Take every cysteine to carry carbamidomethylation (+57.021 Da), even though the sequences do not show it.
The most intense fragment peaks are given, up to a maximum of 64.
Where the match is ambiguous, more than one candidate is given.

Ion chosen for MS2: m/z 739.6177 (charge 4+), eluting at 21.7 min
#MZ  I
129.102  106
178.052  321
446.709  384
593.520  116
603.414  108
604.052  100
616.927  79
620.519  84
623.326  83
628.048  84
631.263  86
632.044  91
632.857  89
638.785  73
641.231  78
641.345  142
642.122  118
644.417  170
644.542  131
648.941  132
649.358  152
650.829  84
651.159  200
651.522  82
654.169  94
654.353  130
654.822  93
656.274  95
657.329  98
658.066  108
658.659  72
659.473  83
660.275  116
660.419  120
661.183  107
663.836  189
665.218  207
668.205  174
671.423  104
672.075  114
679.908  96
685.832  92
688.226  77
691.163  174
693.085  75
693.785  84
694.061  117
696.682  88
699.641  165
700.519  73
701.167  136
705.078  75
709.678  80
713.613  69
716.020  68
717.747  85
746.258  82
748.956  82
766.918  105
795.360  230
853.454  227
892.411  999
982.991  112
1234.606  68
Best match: IQRPTQEPAGKTEGAQGSQVPGSSSNSTR
Match probability: 60%
Observed mass: 2954.442 Da
Fragment ions: 446.709 -> y9(2+); 654.353 -> b12(2+); 795.360 -> y8; 853.454 -> b7; 892.411 -> y9; 982.991 -> b19(2+)

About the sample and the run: Sampled organism(s): Mus musculus. Recorded for this sample: material: keratinocytes; genotype: Cre-inducible TurboID-MAP3K1 transgenic. The proteins underwent trypsin digestion. Instrument and fragmentation method: Orbitrap Eclipse, HCD.